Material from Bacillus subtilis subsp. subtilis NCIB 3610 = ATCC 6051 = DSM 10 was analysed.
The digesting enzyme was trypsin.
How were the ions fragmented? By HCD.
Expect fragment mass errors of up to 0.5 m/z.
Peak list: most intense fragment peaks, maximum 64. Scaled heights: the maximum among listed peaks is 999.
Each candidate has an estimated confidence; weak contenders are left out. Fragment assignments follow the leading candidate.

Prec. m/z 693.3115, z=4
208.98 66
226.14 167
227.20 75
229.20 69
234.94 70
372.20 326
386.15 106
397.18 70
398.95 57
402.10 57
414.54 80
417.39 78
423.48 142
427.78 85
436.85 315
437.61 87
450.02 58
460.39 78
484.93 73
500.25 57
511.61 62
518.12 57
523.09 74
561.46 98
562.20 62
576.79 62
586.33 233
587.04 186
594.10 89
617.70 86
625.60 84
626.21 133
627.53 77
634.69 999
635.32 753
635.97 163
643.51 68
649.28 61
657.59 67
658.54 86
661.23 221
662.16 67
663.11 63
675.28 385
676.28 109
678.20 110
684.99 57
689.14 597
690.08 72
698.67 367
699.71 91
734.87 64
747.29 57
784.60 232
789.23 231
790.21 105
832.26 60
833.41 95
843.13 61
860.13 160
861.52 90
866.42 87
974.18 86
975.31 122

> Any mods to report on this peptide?
Yes. To be listed: cyclisation to pyroglutamate on the N-terminus.

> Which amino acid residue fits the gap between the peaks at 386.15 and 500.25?
For a gap of 114.10, the match is asparagine (N), with residue mass 114.04.

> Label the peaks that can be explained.
386.15	y3
500.25	y4
372.20	y6^2
436.85	y7^2
586.33	y10^2
634.69	y11^2
698.67	y12^2
784.60	y14^2
661.23	b5
789.23	b6
974.18	b8
860.13	b7 or b23-H2O^3
689.14	precursor-H2O^4
662.16	b5 iso1
790.21	b6 iso1

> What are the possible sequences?
#1 (-17.03)-QYRDDQANNDGNKPPSDESRNPNR, 99%